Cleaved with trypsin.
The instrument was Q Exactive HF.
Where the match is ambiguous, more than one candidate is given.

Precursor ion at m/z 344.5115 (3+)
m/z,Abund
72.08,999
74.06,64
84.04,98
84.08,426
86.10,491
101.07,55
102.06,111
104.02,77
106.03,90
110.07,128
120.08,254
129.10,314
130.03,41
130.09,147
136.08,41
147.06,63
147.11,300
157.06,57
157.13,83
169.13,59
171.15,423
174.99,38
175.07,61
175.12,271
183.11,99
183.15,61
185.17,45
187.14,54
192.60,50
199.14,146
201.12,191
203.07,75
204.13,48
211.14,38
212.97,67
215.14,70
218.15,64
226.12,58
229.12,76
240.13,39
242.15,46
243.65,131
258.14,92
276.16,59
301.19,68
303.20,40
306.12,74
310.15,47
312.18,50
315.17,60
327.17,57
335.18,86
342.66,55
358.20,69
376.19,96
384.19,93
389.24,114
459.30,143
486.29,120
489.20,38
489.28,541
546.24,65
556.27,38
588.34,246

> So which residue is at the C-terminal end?
That is lysine (K).

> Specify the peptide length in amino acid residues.
The peptide is 9 residues long.

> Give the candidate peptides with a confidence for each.
KDAC(+71.04)GPLEK
Reliability: 0.99

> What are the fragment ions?
74.06 (y1^2), 84.04 (immonium E-H2O), 84.08 (immonium K-NH3), 86.10 (immonium L/I), 102.06 (immonium E), 129.10 (y1-H2O), 130.09 (y1-NH3), 147.11 (y1), 226.12 (b2-H2O), 243.65 (y4^2), 258.14 (y2-H2O), 276.16 (y2), 315.17 (b3), 389.24 (y3), 486.29 (y4), 546.24 (b5)

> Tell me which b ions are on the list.
b3 and b5.

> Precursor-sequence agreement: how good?
Theoretical m/z 344.5112; mass error +0.9 ppm.